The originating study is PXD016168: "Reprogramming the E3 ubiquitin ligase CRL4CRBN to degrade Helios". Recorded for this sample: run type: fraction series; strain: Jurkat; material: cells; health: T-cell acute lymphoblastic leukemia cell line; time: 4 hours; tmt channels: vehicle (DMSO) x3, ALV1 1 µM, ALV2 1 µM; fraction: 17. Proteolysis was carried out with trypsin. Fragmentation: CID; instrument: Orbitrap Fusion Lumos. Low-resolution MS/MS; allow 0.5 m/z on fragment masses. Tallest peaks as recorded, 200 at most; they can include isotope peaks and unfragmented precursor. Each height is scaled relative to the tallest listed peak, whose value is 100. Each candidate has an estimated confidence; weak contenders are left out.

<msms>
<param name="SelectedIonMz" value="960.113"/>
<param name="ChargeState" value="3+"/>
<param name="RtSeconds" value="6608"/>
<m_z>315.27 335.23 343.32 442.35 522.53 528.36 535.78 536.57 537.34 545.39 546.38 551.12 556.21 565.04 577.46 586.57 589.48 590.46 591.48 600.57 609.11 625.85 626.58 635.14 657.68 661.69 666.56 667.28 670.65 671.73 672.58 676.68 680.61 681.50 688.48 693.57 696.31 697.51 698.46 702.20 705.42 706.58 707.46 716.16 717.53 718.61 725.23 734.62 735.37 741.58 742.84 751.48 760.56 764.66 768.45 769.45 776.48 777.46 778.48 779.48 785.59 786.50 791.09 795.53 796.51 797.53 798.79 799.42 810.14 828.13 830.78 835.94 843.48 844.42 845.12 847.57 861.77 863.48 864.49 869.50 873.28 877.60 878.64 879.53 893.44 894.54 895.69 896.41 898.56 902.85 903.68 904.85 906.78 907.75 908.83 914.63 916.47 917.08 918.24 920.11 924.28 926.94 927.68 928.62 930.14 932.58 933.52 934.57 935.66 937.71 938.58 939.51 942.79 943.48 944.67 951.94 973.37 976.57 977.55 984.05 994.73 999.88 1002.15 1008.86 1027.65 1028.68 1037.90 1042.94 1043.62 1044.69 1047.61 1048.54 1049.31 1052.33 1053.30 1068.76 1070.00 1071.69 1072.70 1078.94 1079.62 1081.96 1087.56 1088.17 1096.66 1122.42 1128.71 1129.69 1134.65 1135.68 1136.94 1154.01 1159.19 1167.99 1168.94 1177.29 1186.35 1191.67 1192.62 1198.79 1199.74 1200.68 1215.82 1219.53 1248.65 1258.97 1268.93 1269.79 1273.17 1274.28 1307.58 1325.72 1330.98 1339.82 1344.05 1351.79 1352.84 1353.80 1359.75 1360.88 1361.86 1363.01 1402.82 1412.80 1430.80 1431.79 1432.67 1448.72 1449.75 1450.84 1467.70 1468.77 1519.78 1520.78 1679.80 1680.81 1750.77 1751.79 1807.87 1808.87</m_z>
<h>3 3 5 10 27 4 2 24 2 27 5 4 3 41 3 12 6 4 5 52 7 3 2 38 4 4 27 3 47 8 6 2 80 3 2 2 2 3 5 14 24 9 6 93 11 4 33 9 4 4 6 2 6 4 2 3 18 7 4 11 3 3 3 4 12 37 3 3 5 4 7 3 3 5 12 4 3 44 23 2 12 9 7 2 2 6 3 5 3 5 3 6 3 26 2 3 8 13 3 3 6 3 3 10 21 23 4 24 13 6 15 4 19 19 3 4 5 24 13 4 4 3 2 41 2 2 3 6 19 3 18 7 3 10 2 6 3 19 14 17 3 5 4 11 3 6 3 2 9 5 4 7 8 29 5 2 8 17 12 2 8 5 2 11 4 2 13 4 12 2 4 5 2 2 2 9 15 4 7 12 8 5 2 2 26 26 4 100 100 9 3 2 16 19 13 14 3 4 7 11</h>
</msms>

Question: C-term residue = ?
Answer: Arginine (R)

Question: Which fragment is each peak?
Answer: 335.23 is y2+, 545.39 is y4+, 705.42 is y5+, 776.48 is y6+, 863.48 is y7+, 976.57 is y8+, 1047.61 is y9+, 1134.65 is y10+, 1191.67 is y11+, 1351.79 is y12+, 1448.72 is y13+, 725.23 is y13++, 1519.78 is y14+, 1679.80 is y15+, 1750.77 is y16+, 1807.87 is y17+, 1268.93 is y23++, 343.32 is b1+, 442.35 is b2+, 589.48 is b3+, 717.53 is b4+, 877.60 is b5+, 934.57 is b6+, 1071.69 is b7+, 536.57 is b7++, 1128.71 is b8+, 565.04 is b8++, 1199.74 is b9+, 600.57 is b9++, 1359.75 is b10+, 680.61 is b10++, 1430.80 is b11+, 716.16 is b11++, 873.28 is b14++, 916.47 is b15++, 1008.86 is b17++, 1052.33 is b18++, 1167.99 is b20++, 1352.84 is b23++, 1412.80 is b11-H2O+, 546.38 is y4+ 13C, 706.58 is y5+ 13C, 718.61 is b4+ 13C, 777.46 is y6+ 13C, 864.49 is y7+ 13C, 935.66 is b6+ 13C, 977.55 is y8+ 13C, 1048.54 is y9+ 13C, 1072.70 is b7+ 13C, 1129.69 is b8+ 13C, 1135.68 is y10+ 13C, 1192.62 is y11+ 13C, 1200.68 is b9+ 13C, 1431.79 is b11+ 13C, 1449.75 is y13+ 13C, 1520.78 is y14+ 13C, 1680.81 is y15+ 13C, 1751.79 is y16+ 13C

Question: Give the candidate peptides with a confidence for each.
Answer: [TMT6plex]-LVFQC[Carbamidomethyl]GHGAC[Carbamidomethyl]APC[Carbamidomethyl]GSALSAC[Carbamidomethyl]PIC[Carbamidomethyl]R 99%

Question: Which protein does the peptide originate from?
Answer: E3 ubiquitin-protein ligase MIB2 (MIB2, Q96AX9), residues 921 to 944.

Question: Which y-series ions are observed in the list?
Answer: y2, y4, y5, y6, y7, y8, y9, y10, y11, y12, y13, y14, y15, y16, y17 and y23.

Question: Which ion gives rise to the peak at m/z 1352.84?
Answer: m/z: 1352.84 | Ion: b23++ | Description: the first 23 residues (LVFQCGHGACAPCGSALSACPIC), charge 2+